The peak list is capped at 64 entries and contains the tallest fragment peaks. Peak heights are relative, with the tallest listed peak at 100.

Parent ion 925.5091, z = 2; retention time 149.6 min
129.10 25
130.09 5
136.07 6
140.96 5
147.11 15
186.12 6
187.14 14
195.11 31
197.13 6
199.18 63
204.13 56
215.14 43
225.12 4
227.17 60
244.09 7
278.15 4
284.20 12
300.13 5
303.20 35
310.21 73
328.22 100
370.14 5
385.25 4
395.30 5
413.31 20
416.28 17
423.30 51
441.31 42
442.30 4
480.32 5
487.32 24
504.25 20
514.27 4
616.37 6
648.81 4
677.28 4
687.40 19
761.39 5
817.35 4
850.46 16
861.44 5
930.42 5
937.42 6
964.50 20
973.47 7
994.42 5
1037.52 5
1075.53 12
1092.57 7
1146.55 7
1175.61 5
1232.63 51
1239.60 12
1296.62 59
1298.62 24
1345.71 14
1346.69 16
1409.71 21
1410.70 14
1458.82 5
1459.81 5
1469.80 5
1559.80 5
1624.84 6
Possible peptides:
- IITLLGM(ox)QNYAEALVGK 99%
Calculated mass: 1849.0019 Da | Precursor error: +0.9 ppm | Share of listed intensity explained: 80% | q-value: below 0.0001 | Protein match: ATP-dependent permease PDR12 (PDR12, Q02785) | Residues: 962-978 | Neutral mass: 1849.004 Da
Peak labels: y1-H2O = 129.10, y1-NH3 = 130.09, imm Y = 136.07, y1 = 147.11, y2-H2O = 186.12, internal IT-CO = 187.14, internal IT-H2O = 197.13, a2 = 199.18, y2 = 204.13, internal IT = 215.14, b2 = 227.17, internal LLG = 284.20, y3 = 303.20, b3-H2O = 310.21, b3 = 328.22, a4 = 413.31, y4 = 416.28, b4-H2O = 423.30, b4 = 441.31, y5 = 487.32, y6 = 616.37, y12++ = 648.81, y7 = 687.40, y8 = 850.46, y9 = 964.50, y10-NH3 = 1075.53, y10 = 1092.57, y11-CH4SO = 1175.61, y12-CH4SO = 1232.63, y11 = 1239.60, y12 = 1296.62, y13-CH4SO = 1345.71, y13 = 1409.71

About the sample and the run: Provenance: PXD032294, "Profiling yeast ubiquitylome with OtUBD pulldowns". Sample: Saccharomyces cerevisiae. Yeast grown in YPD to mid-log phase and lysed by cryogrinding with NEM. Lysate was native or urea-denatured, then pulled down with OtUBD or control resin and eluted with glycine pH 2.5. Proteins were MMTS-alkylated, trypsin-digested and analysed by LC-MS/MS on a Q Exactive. Enzymatic digestion was performed using trypsin. Mass spectrometer: Q Exactive.